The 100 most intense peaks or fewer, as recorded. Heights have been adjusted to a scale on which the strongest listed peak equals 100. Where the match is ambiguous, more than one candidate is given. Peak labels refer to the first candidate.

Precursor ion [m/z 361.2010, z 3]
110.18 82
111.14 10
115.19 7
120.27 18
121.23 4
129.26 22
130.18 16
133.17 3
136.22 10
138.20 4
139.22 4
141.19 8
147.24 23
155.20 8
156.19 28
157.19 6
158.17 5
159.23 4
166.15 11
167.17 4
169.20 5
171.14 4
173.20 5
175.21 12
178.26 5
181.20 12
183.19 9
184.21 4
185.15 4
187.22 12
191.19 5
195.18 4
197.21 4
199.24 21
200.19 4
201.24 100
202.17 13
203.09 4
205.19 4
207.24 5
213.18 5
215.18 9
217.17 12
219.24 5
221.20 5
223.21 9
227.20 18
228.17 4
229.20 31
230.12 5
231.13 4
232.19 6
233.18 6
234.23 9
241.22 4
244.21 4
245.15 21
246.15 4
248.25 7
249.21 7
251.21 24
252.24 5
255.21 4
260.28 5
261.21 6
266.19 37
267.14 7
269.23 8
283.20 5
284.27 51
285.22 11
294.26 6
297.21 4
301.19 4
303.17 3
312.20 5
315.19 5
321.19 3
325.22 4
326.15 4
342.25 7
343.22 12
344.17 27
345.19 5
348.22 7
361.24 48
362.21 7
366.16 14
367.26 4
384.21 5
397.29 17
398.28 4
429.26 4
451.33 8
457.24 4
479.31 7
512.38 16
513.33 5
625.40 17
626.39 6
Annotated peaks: 201.24 a2; 110.18 imm. H; 284.27 y2; 266.19 y2-18; 229.20 b2 or b4^2; 344.17 b3; 147.24 y1; 199.24 y3^2; 397.29 y3; 625.40 y5; 512.38 y4; 343.22 b6^2; 626.39 y5 iso1; 513.33 y4 iso1; 398.28 y3 iso1; 457.24 b4
Plausible peptides:
1. VEDILDIHK	0.99
PTMs: none | Theoretical neutral mass: 1080.5815 Da | Precursor error: -0.3 ppm | Explained intensity: 41% | Bond coverage: 6 of 8 | Neutral mass: 1080.581 Da

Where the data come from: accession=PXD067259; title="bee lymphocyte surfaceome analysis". The biological material was derived from Apis mellifera. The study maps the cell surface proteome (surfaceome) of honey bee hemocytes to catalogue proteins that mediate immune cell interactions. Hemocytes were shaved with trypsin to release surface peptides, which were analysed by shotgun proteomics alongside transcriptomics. Conditions of this sample: material: hemocytes; extract: cell-surface tryptic shaving peptides. The protein sample was treated with trypsin for digestion. Instrument = Orbitrap Exploris 240; fragmentation = HCD. Fragment m/z values are accurate only to about 0.5.